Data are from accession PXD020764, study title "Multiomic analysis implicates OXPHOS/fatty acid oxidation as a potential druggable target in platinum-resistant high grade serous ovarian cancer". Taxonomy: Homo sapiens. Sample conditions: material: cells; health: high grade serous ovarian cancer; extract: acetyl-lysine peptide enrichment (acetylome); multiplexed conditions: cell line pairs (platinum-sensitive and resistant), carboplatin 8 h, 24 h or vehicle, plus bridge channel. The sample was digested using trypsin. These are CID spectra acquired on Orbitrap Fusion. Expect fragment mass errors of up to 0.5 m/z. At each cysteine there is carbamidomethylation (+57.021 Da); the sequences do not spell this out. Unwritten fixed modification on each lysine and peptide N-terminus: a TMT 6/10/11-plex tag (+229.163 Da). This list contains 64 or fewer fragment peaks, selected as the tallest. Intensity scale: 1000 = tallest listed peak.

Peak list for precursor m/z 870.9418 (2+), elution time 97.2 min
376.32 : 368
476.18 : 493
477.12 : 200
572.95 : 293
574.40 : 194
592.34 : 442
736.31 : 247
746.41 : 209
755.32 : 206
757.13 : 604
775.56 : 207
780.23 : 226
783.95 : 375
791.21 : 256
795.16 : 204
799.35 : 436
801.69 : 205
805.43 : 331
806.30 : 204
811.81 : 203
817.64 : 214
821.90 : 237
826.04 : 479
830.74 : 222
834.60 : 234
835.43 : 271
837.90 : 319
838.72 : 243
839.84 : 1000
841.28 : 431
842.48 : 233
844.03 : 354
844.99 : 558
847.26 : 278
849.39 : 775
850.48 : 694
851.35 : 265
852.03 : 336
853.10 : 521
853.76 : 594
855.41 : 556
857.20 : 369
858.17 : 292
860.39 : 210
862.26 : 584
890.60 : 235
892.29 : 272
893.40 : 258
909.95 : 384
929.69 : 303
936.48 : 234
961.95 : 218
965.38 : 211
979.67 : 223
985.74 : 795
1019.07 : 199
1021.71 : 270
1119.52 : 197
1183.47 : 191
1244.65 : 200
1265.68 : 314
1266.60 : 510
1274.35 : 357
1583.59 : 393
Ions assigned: 805.43 = y6, 892.29 = y7 +S, 1265.68 = y10 +FIL, 476.18 = b2 +MD, 736.31 = b4 +FI, 849.39 = b5 +L, 936.48 = b6 +S, 572.95 = b8^2 +HA, 783.95 = b11^2 +VYC, 862.26 = parent-H2O^2, 477.12 = b2 13C, 806.30 = y6 13C
Matches: {"MDFILSHAVYCR": "90%"}
Mods: only the fixed ones
Chemical formula: C75[13C]4H122N19[15N]O20S2
Calculated mass: 1739.8690 Da
Precursor error: +0.0 ppm
Matched intensity: 20%
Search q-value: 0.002
Protein: UDP-glucose:glycoprotein glucosyltransferase 1 (UGGT1, Q9NYU2)
Protein's organism: Homo sapiens